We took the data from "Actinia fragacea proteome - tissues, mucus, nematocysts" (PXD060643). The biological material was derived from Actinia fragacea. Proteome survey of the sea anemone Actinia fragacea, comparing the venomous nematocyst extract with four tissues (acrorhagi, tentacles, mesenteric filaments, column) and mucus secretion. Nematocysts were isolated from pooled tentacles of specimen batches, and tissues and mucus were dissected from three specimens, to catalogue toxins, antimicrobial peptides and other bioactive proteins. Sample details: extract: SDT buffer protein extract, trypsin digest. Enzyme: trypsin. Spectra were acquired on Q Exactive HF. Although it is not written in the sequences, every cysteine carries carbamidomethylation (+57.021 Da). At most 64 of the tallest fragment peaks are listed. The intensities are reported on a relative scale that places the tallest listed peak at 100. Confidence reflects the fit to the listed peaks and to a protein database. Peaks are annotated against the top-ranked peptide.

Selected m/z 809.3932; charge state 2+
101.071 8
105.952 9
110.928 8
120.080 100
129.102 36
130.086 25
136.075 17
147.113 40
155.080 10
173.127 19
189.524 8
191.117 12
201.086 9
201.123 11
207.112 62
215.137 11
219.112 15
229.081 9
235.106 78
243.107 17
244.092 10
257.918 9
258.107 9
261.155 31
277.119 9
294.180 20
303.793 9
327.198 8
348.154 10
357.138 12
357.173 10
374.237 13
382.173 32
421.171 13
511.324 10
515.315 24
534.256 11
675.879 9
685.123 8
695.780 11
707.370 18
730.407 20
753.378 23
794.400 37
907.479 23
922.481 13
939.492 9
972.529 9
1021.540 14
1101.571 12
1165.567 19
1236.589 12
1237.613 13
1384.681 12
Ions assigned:
y1 147.113
y2 261.155
y3 374.237
y6 707.370
y7 794.400
y8 907.479
y10 1165.567
b2 235.106
b3 382.173
y1-H2O 129.102
y1-NH3 130.086
y7-CH4SO 730.407
y9-CH4SO 972.529
y10-CH4SO 1101.571
a2 207.112
internal IS-CO 173.127
internal FA-CO 191.117
internal AE 201.086
internal IS 201.123
internal FA 219.112
internal VLN 327.198
internal FAE 348.154
internal SSM[+15.9949]V 421.171
imm F 120.080
Call: SFFAEEISSM[+15.9949]VLNK, near certain, 99%
PTMs: oxidation on M10
Calculated mass: 1616.7756 Da
Precursor error: -2.3 ppm
Matched intensity: 65%
Bonds covered: 9 of 13
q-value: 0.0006
Protein: Heat shock cognate 71 kDa protein (LOC116288647, A0A6P8HFH9)
Protein positions: 113-126
Measured neutral mass: 1616.772 Da
Order not fixed by the main ion series: S1-F2, S9-V11